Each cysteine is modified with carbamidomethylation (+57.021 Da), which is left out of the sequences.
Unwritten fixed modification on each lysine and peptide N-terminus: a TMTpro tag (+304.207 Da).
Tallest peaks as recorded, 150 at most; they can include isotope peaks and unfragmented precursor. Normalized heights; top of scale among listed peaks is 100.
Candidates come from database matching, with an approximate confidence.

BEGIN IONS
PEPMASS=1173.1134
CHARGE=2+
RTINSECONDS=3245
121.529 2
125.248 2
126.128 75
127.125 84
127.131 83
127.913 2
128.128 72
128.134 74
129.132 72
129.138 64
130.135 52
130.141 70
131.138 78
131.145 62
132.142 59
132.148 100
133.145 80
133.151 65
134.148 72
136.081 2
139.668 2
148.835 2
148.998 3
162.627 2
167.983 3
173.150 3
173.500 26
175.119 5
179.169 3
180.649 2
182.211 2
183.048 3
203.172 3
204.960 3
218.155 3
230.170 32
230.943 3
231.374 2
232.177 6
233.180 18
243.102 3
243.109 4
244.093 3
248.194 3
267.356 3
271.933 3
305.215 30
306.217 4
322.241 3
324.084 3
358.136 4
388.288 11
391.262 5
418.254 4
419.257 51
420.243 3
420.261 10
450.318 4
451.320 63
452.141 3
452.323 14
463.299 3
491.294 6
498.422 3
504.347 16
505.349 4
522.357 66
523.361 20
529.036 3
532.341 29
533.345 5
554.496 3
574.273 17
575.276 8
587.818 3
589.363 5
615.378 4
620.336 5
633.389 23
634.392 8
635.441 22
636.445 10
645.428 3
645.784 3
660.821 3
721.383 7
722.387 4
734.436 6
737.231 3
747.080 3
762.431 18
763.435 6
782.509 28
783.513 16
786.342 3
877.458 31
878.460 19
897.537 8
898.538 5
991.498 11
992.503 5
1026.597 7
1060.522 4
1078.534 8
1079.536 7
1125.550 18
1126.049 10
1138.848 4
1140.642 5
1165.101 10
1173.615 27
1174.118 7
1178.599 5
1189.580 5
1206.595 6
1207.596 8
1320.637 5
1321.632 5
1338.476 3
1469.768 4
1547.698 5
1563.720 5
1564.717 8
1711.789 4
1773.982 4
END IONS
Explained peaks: y1 +K (451.320), y2 +A (522.357), y3 +I (635.441), y4 +F (782.509), y5 +D (897.537), b1 +N (419.257), b2 +L (532.341), b3 +T (633.389), b4 +E (762.431), b5 +D (877.458), b6 +N (991.498), b7 +S (1078.534), b8 +Q (1206.595), b9 +N (1320.637), b11 +QD (1563.720), b3-H2O (615.378), b7-H2O (1060.522), a1 (391.262), a2 (504.347), a4 (734.436), a8 (1178.599), int QN (243.109), int QD (244.093), int NQD (358.136), intact tag (305.215), tag reporter (126.128), tag reporter (127.125), tag reporter (127.131), tag reporter (128.128), tag reporter (128.134), tag reporter (129.132), tag reporter (129.138), tag reporter (130.135), tag reporter (130.141), tag reporter (131.138), tag reporter (131.145), tag reporter (132.142), tag reporter (132.148), tag reporter (133.145), tag reporter (133.151), tag reporter (134.148), intact tag iso1 (306.217), b1 iso1 (420.261), y1 iso1 (452.323), a2 iso1 (505.349), y2 iso1 (523.361), b2 iso1 (533.345), b3 iso1 (634.392), y3 iso1 (636.445), b4 iso1 (763.435), y4 iso1 (783.513), b5 iso1 (878.460), y5 iso1 (898.538), b6 iso1 (992.503), b7 iso1 (1079.536), b8 iso1 (1207.596), b9 iso1 (1321.632), b11 iso1 (1564.717)
Possible sequences:
  NLTEDNSQNQDFIAK: 99%
Mods: only the fixed ones
Calculated mass: 2344.2156 Da
Bonds covered: 14 of 14
Residues the ladder does not order: none

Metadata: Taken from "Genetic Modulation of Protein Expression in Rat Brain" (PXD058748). Sample from Rattus norvegicus. Sample conditions: material: whole brain. Protease: trypsin. Spectra from Orbitrap Fusion, fragmentation method HCD.